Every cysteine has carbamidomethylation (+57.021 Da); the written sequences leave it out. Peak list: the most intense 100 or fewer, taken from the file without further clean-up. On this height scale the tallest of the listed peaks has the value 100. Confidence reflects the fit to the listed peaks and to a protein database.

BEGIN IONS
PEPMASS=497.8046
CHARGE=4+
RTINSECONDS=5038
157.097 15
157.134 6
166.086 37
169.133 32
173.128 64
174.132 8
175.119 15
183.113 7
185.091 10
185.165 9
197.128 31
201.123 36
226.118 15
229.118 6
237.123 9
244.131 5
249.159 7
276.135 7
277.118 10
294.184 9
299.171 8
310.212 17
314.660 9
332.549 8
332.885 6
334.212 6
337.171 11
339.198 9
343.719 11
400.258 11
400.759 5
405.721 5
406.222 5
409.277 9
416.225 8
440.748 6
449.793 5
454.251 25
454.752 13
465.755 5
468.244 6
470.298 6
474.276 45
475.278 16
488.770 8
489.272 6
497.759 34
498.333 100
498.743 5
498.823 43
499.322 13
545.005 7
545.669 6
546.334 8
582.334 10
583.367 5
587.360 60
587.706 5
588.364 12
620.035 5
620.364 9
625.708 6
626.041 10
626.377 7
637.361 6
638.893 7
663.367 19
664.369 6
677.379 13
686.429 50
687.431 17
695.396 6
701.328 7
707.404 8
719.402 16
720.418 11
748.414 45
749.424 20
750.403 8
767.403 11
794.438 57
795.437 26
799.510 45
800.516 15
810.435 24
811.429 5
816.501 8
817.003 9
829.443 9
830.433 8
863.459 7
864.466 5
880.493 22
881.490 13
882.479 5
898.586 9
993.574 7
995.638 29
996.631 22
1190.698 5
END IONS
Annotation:
175.119 y1 +R
474.276 y4 +GNK
587.360 y5 +L
294.184 y5²⁺
686.429 y6 +V
343.719 y6²⁺
799.510 y7 +L
400.258 y7²⁺
898.586 y8 +V
449.793 y8²⁺
995.638 y9 +P
332.549 y9³⁺
583.367 y11²⁺ +GI
816.501 y15²⁺
625.708 y17³⁺ +DK
229.118 b2 +LD
582.334 b5 +KPQ
695.396 b6 +L
880.493 b8 +QG
440.748 b8²⁺
993.574 b9 +I
638.893 y12-NH3²⁺
339.198 b3-H2O
863.459 b8-NH3
488.770 b9-NH3²⁺
201.123 a2
299.171 int(LQG)
310.212 int(IPV)
409.277 int(PVLV)
637.361 int(PQLQGI)
332.885 y9³⁺ 13C
400.759 y7²⁺ 13C
475.278 y4 13C
489.272 b9-NH3²⁺ 13C
588.364 y5 13C
626.041 y17³⁺ 13C
626.377 y17³⁺ 13C2
687.431 y6 13C
800.516 y7 13C
817.003 y15²⁺ 13C
864.466 b8-NH3 13C
881.490 b8 13C
Call: LDKPQLQGIPVLVLGNKR (0.99)
Elemental formula: C90H158N26O24 | Calculated monoisotopic mass: 1987.1942 Da | Error: -2.5 ppm | Bond coverage: 14 of 17 | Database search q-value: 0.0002 | Measured neutral mass: 1987.189 Da

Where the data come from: The sample is from Cricetulus griseus. Experimental condition: strain: CHO-K1 (monoclonal antibody producing); material: cells; medium: SFM-II; treatment: 37 °C (no shift). Digestion protease: trypsin. Acquisition details: instrument Orbitrap Eclipse, fragmentation HCD.